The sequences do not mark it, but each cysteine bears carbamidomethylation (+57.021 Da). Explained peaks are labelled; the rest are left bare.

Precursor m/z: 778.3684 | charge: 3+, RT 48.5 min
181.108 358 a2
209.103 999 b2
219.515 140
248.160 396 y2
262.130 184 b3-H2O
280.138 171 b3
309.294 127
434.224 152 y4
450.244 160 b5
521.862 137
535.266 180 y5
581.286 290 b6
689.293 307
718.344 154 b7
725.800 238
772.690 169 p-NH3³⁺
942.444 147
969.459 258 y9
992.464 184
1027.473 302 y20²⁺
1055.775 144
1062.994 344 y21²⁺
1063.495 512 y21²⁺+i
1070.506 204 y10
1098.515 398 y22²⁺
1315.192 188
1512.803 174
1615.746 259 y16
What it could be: {"HAAAVMHSESGGKTSEAFTGETK": "confident"}
Modified residues: none
Chemical formula: C97H153N29O36S
Calculated monoisotopic mass: 2332.0754 Da
Mass error: +3.4 ppm
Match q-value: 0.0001
Precursor neutral mass: 2332.083 Da

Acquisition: Species listed for the study: Leishmania tarentolae and Trypanosoma cruzi cruzi. Proteolysis: trypsin. Spectra were acquired on Q Exactive.